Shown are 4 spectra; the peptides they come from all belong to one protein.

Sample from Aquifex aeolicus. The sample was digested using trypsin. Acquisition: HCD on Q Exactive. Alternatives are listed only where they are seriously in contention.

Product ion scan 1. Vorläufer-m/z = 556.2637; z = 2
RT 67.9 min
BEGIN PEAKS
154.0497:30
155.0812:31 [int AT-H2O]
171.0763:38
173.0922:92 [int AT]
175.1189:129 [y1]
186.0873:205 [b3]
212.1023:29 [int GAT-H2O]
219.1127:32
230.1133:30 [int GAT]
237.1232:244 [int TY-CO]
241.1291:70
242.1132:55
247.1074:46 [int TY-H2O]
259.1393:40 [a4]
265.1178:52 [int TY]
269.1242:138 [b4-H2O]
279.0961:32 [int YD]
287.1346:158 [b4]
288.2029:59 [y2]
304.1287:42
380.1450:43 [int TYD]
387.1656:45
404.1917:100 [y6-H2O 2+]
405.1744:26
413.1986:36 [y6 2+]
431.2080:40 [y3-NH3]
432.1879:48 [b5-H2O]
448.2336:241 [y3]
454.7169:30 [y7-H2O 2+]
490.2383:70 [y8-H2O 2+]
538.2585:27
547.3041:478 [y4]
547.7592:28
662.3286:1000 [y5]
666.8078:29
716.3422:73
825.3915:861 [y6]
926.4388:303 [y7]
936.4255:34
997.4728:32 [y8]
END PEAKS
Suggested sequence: GGATYDVC(+57.02)LR (99%)

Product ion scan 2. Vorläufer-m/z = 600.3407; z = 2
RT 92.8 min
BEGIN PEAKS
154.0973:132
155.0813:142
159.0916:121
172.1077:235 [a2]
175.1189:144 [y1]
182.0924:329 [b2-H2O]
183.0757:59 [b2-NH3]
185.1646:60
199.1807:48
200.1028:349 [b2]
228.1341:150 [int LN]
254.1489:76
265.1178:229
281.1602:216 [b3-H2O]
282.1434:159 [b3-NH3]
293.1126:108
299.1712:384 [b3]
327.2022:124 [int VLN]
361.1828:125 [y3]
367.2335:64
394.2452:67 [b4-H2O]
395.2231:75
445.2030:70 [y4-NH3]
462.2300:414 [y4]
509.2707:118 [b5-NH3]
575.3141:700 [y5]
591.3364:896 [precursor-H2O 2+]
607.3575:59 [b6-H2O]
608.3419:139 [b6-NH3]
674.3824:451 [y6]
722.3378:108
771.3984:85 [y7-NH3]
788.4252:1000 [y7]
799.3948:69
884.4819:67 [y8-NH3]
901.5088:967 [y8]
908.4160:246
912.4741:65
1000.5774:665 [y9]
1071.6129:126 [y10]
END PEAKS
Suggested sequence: QAVLNVITGER (99%)

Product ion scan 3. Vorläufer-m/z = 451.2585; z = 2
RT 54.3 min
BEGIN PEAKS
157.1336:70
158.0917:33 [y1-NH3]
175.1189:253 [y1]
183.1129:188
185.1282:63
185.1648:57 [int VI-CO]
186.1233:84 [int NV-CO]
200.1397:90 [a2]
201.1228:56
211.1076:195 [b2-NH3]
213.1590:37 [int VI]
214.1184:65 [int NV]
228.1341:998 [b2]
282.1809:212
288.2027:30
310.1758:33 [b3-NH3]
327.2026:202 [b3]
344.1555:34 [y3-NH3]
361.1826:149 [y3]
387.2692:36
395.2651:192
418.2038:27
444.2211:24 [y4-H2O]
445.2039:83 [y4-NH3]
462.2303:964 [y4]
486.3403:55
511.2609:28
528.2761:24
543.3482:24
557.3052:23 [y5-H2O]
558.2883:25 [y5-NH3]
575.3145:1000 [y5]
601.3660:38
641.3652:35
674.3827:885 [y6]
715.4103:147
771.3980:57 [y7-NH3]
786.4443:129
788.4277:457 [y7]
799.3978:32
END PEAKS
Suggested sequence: LNVITGER (99%)

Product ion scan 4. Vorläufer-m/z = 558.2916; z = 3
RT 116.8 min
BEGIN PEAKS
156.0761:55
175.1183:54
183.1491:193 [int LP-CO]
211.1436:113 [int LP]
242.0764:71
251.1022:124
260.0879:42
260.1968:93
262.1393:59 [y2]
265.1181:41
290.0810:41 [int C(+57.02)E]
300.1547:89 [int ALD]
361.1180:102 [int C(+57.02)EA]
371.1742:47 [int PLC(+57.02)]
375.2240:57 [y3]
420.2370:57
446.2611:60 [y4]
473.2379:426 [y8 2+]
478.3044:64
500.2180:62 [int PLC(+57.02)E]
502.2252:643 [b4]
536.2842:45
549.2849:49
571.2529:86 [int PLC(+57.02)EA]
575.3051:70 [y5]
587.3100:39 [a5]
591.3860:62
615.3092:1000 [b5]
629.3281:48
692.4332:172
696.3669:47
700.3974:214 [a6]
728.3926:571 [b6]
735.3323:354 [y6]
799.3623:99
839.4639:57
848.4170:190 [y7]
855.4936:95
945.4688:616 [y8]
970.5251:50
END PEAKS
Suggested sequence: RTEDLLPLC(+57.02)EALDK (99%)

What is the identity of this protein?
Pyruvate carboxylase c-terminal domain (pycA, O67484).

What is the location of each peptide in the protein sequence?
RTEDLLPLCEALDK (47-60), GGATYDVCLR (70-79), QAVLNVITGER (372-382), LNVITGER (375-382).

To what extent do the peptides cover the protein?
Coverage = 35/655 residues = 5%.